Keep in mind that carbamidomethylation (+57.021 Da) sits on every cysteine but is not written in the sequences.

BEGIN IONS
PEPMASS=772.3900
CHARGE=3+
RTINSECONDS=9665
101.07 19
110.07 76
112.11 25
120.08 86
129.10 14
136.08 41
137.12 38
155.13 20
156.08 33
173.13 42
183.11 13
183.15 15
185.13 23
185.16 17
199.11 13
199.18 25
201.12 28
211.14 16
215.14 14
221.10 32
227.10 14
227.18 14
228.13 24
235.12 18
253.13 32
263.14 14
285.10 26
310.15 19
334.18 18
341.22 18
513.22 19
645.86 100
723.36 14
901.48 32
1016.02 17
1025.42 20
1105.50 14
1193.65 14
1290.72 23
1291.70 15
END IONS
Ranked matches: {"M(+15.99)HEQQFAHPPLLVLNSFGPH": "90%"}
Molecular formula: C106H155N29O28S; Error: +7.1 ppm; Bonds covered: 7 of 19; Organism: Homo sapiens; Measured neutral mass: 2314.148 Da
Identified fragments: 101.07 imm(Q), 110.07 imm(H), 120.08 imm(F), 156.08 y1, 183.15 internal-PL-CO, 199.18 internal-LL-CO, 211.14 internal-PL, 221.10 b2-CH4SO, 227.18 internal-LL, 228.13 internal-LN, 235.12 y2-H2O, 253.13 y2, 285.10 b2, 310.15 y3, 513.22 b8++, 645.86 y12++, 723.36 b12++, 1016.02 y18++, 1025.42 b8, 1193.65 y11, 1290.72 y12

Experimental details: Sample species: Homo sapiens. Sample conditions: material: formalin-fixed paraffin-embedded tumor tissue; clinical group: diffuse large B-cell lymphoma; mixed: patient tumor and super-SILAC cell line standard; extract: tryptic peptides, strong anion exchange fractionation. The technique used to fragment the peptides was HCD.